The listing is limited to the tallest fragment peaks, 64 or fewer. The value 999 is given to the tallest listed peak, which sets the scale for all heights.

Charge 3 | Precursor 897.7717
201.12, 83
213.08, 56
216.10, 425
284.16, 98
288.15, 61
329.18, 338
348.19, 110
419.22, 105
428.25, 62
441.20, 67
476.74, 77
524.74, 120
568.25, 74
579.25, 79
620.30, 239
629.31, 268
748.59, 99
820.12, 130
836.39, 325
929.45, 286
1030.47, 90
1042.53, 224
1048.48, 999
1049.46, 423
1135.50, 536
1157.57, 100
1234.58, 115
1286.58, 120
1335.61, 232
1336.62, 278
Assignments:
TV internal 201.12
PD internal 213.08
b2 216.10
VSP internal 284.16
TVS internal 288.15
b3 329.18
y4 348.19
y5 419.22
b4 428.25
y11++ 524.74
y12++ 568.25
y6 579.25
b12-H2O++ 620.30
b12++ 629.31
y9 836.39
b9 929.45
y11-H2O 1030.47
b10 1042.53
y11 1048.48
y12 1135.50
y13 1234.58
y14 1335.61
y14 isotope 1336.62
Candidate peptides: {"TNLVGHSGYLNTVTVSPDGSLC(cam)ASGGK": "99%"}
Modifications: carbamidomethylation on C22 | Monoisotopic mass: 2690.2970 Da | Precursor mass error: -1.4 ppm | Backbone bonds with an ion: 14 of 26 | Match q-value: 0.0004 | Stretches of unproven order: T1-N2, G5-Y9, N11-T12, P17-D18, G19-L21, S24-K27

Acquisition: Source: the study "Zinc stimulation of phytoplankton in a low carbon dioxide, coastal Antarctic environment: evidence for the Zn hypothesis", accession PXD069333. Conditions of this sample: organism: marine phytoplankton community (marine metagenome); material: seawater particulate biomass on GFF filter; setting: coastal Antarctic surface ocean, shipboard incubation; treatment: zinc. The digestion used trypsin. Note that the instrument was Orbitrap Fusion.